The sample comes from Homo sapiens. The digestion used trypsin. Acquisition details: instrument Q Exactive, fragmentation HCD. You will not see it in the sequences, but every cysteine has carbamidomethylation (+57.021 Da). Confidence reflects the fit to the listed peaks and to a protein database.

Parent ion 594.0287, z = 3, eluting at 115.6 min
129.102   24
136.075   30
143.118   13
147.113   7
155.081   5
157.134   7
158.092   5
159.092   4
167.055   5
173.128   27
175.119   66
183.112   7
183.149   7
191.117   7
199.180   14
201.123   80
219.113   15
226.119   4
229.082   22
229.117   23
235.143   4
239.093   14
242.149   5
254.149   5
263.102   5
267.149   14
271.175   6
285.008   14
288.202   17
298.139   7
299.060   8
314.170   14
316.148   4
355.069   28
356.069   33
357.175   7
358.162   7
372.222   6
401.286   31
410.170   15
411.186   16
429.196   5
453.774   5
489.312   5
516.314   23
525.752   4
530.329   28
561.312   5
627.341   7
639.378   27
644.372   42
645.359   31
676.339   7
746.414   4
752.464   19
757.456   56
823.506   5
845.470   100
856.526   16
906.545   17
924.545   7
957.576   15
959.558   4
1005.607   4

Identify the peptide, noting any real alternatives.
KGSVPLGLATVLQDLLR
Confidence: 0.99
Other possibilities: -

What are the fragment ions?
175.119 -> y1, 288.202 -> y2, 401.286 -> y3, 516.314 -> y4, 644.372 -> y5, 757.456 -> y6, 856.526 -> y7, 957.576 -> y8, 372.222 -> b4, 235.143 -> b5++, 639.378 -> b7, 752.464 -> b8, 823.506 -> b9, 924.545 -> b10, 158.092 -> y1-NH3, 271.175 -> y2-NH3, 627.341 -> y5-NH3, 906.545 -> b10-H2O, 453.774 -> b10-H2O++, 1005.607 -> b11-H2O, 242.149 -> internal-GLA, 357.175 -> internal-LQD

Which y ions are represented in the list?
y1, y2, y3, y4, y5, y6, y7 and y8.